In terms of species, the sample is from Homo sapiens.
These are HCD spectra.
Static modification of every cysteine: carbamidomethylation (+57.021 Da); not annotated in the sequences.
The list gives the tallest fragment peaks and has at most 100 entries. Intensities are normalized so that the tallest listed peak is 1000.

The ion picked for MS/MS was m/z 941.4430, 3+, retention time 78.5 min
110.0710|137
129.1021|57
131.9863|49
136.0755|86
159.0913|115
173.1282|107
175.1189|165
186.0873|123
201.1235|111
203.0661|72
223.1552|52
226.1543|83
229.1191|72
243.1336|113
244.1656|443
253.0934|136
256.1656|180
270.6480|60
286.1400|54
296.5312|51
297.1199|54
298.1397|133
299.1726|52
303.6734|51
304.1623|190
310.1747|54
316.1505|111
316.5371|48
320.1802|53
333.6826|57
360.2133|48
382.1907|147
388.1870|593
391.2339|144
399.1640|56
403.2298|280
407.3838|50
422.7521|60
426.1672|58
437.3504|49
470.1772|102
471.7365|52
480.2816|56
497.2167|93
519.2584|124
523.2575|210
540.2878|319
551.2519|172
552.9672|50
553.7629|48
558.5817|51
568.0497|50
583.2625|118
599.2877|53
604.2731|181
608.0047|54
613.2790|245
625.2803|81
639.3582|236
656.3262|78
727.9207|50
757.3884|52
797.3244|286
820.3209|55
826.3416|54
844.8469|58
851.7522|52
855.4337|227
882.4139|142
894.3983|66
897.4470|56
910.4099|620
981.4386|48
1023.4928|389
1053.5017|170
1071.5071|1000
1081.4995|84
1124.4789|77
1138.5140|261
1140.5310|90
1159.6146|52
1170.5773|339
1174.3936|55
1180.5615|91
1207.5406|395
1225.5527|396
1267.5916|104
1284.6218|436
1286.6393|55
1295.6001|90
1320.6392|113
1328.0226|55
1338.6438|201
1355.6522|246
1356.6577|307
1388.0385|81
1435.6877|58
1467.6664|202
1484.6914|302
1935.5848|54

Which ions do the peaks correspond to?
175.12 is y1 +R, 304.16 is y2 +E, 403.23 is y3 +V, 540.29 is y4 +H, 270.65 is y4++, 639.36 is y5 +V, 320.18 is y5++, 855.43 is y7 +SE, 471.74 is y8++ +S, 1071.51 is y9 +E, 1170.58 is y10 +V, 1284.62 is y11 +N, 1355.65 is y12 +A, 1484.69 is y13 +E, 382.19 is b3 +MIH, 497.22 is b4 +D, 625.28 is b5 +Q, 797.32 is b7 +GD, 399.16 is b7++, 910.41 is b8 +L, 1023.49 is b9 +I, 1138.51 is b10 +D, 1225.55 is b11 +S, 613.28 is b11++, 1338.64 is b12 +I, 1467.67 is b13 +E, 523.26 is y4-NH3, 1053.50 is y9-H2O, 1267.59 is y11-NH3, 1207.54 is b11-H2O, 604.27 is b11-H2O++, 1320.64 is b12-H2O, 882.41 is a8, 173.13 is internal SI-CO, 186.09 is internal QG, 201.12 is internal SI, 203.07 is internal DS, 229.12 is internal DL, 243.13 is internal IE, 253.09 is internal HD, 286.14 is internal GDL, 298.14 is internal IDS-H2O, 316.15 is internal IDS, 110.07 is immonium H, 1356.66 is y12 isotope

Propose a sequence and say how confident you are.
MIHDQGDLIDSIEANVESSEVHVER
Estimated probability: 0.99

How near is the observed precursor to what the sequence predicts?
By calculation the m/z is 941.4469, which means an error of -4.1 ppm.

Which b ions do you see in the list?
b3, b4, b5, b7, b8, b9, b10, b11, b12 and b13.